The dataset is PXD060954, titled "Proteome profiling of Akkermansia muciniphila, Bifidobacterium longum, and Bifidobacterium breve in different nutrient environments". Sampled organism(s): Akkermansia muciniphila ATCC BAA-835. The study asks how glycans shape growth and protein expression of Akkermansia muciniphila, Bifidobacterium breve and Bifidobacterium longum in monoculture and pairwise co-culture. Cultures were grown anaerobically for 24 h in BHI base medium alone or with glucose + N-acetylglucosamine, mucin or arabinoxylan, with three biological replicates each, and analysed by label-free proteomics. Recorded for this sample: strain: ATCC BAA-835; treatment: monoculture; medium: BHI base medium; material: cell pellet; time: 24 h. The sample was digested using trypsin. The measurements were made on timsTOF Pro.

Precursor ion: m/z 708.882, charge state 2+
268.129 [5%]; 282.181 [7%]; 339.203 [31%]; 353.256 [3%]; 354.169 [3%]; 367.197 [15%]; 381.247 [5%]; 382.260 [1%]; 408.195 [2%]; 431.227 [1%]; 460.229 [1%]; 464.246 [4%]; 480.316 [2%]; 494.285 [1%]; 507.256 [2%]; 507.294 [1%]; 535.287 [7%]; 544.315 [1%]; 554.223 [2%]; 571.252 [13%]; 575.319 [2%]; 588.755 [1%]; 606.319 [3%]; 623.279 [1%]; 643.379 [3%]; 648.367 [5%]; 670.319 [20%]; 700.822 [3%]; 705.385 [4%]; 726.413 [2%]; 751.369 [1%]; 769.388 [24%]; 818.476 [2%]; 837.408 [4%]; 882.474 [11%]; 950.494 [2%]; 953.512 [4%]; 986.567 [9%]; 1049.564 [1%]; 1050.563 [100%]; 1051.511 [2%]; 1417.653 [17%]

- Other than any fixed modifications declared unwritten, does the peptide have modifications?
  Reportable modification: yes; cyclisation to pyroglutamate on the N-terminus and oxidation on M11.

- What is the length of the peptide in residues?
  Number of residues: 13.

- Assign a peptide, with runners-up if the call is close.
  * [Gln->pyro-Glu]-QVGVPAIVVYM[Oxidation]NK | 0.99

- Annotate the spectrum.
  268.13 b3; 282.18 int. PAI; 339.20 a4; 367.20 b4; 381.25 int. VPAI; 408.20 y3; 464.25 b5; 480.32 int. PAIVV; 507.26 y4-CH4SO; 507.29 a6; 535.29 b6; 554.22 y4-NH3; 571.25 y4; 575.32 y10(2+); 606.32 y5-CH4SO; 643.38 int. PAIVVY; 648.37 b7; 670.32 y5; 769.39 y6; 818.48 y7-CH4SO; 882.47 y7; 953.51 y8; 986.57 y9-CH4SO; 1050.56 y9

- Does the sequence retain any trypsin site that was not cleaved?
  None were missed.

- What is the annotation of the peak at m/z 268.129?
  The peak at m/z 268.129 comes from b3, that is, the first 3 residues (QVG), charge 1+.